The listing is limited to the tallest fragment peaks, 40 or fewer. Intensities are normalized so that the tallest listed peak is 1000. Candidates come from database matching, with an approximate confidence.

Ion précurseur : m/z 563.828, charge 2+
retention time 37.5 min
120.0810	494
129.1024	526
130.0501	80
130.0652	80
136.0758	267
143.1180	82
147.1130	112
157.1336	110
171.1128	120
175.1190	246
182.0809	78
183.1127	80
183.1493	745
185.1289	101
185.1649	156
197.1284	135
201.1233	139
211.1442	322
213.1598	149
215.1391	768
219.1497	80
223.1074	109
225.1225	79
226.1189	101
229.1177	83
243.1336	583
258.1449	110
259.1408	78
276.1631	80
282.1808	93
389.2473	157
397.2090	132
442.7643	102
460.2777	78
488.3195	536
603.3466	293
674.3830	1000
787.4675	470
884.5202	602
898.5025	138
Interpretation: LEPLADVITR
Estimated confidence: confident
Formula: C50H87N13O16
Calculated monoisotopic mass: 1125.6394 Da
Bond coverage: 8 of 9
Observed mass: 1125.641 Da
Explained peaks: 157.1336: int LA-CO; 175.1190: y1+; 183.1493: int PL-CO; 185.1289: int LA; 185.1649: int VI-CO; 211.1442: int PL; 213.1598: int VI; 215.1391: a2+; 225.1225: b2-H2O+; 243.1336: b2+; 259.1408: y2-NH3+; 276.1631: y2+; 282.1808: int PLA; 389.2473: y3+; 397.2090: int PLAD; 442.7643: y8++; 488.3195: y4+; 603.3466: y5+; 674.3830: y6+; 787.4675: y7+; 884.5202: y8+

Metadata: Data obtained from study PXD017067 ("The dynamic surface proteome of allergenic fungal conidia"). Conditions of this sample: organism: Alternaria alternata; material: resting conidia. The digestion used trypsin. Recorded on Q Exactive.